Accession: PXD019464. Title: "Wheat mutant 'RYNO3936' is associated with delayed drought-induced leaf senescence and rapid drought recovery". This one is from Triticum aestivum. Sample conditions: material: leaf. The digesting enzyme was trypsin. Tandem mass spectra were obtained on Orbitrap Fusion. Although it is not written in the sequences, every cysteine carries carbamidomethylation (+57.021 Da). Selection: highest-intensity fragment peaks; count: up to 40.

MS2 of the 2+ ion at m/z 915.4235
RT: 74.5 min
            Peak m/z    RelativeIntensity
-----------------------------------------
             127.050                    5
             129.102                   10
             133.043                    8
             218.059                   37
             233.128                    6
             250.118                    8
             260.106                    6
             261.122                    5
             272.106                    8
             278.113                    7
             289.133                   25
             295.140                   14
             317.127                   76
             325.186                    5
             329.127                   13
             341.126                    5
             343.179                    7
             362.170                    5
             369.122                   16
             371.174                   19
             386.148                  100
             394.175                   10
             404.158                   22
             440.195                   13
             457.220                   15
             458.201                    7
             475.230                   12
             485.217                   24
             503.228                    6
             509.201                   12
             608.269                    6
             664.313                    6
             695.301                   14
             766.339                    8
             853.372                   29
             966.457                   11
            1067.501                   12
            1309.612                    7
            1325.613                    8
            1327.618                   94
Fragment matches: 394.18 y3 +CSK, 509.20 y4 +D, 608.27 y5 +V, 695.30 y6 +S, 766.34 y7 +A, 853.37 y8 +S, 966.46 y9 +I, 1067.50 y10 +T, 1327.62 y12 +PY, 664.31 y12²⁺, 218.06 b2 +CG, 317.13 b3 +V, 404.16 b4 +S, 503.23 b5 +V, 129.10 y1-H2O, 1309.61 y12-H2O, 386.15 b4-H2O, 485.22 b5-H2O, 133.04 a1, 289.13 a3, 475.23 a5, 233.13 PY-CO internal, 261.12 PY internal, 362.17 PYT internal
Proposed peptides:
  CGVSVPYTISASVDCSK (confidence 99%)
Modified residues: only the fixed ones
Chemical formula: C76H124N20O28S2
Calculated mass: 1828.8335 Da
Mass error: -0.6 ppm
Bonds covered: 12 of 16
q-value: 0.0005
Precursor neutral mass: 1828.832 Da
Residues the ladder does not order: C1-G2, P6-Y7, C15-K17